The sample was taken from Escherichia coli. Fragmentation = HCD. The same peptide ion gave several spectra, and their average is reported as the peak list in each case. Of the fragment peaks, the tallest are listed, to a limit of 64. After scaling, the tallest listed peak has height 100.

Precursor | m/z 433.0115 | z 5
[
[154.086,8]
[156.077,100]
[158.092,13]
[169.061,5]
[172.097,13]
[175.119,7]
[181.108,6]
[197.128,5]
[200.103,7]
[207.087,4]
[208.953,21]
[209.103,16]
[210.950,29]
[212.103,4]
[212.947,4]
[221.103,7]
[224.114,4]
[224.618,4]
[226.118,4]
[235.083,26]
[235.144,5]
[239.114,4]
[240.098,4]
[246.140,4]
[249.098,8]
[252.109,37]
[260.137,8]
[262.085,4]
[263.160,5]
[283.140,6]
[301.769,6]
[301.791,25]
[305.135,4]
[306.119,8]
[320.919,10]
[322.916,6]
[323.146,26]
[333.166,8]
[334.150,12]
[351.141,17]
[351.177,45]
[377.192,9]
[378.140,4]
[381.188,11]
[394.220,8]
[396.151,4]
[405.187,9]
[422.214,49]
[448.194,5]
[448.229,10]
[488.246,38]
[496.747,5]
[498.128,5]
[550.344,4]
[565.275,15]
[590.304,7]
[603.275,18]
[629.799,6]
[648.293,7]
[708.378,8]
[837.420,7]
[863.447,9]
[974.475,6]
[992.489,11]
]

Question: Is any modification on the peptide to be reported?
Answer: The answer is no.

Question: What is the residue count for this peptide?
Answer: A total of 20 residues.

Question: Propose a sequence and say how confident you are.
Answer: VNHAPANAQEHEAARPSPQH (0.99)

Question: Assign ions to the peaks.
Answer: y1 156.077; b4 422.214; b3 351.177; NH internal 252.109; NHA internal 323.146; HA internal 209.103; y5 565.275; b3-NH3 334.150; y9 992.489; y3 381.188; y10+++ 377.192; b4-NH3 405.187; y8 863.447; b5++ 260.137; a4 394.220; b3-H2O 333.166; b6 590.304; AQ internal 200.103; y5++ 283.140; y11++ 629.799; HA-CO internal 181.108; y9++ 496.747; NH-CO internal 224.114; PQ internal 226.118; EHE-H2O internal 378.140; EHE internal 396.151

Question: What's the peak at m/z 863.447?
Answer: The peak at m/z 863.447 belongs to y8, i.e. the last 8 residues (AARPSPQH), charge 1+.